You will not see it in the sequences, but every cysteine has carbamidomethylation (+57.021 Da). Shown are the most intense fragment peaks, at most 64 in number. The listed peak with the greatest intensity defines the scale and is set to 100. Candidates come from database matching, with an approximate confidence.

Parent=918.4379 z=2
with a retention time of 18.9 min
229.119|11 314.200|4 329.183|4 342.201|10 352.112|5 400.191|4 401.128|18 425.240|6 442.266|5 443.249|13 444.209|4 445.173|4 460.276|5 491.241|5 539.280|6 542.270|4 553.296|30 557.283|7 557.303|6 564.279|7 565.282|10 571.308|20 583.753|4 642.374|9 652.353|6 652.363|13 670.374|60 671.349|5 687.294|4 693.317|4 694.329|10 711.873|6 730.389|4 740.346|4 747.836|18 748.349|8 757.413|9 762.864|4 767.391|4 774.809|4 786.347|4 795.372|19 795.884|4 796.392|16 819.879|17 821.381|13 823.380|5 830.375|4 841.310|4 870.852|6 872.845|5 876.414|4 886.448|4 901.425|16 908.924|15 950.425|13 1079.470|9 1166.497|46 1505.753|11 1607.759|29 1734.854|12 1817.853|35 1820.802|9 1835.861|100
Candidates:
1. DLLTQVSEEQEM[Oxidation]ELR (0.99)
Molecular formula: C75H126N20O31S; Theoretical neutral mass: 1834.8619 Da; Precursor mass error: -0.3 ppm; Share of listed intensity explained: 59%; Cleavages seen: 10 of 14; Residues the ladder does not order: D1-L2, M12-R15
Interpreted peaks: prec at 1835.861; b6 at 670.374; y9 at 1166.497; b5-18 at 553.296; y13 at 1607.759; b5 at 571.308; y13-18(2+) at 795.372; y12(2+) at 747.836; y6 at 821.381; y7 at 950.425; b6-18 at 652.363; b4 at 443.249; b2 at 229.119; b3 at 342.201; b7 at 757.413; y8 at 1079.470; y4 at 564.279; b4-18 at 425.240; internal LTQV at 442.266; y9(2+) at 583.753; internal QVSE at 444.209; y5 at 693.317; internal TQV at 329.183; b8 at 886.448

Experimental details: The biological material was derived from Saccharomyces cerevisiae. Conditions of this sample: strain: BY4741; material: isolated vacuoles; genotype: wild type; time: stationary phase. Enzyme used for proteolysis: trypsin.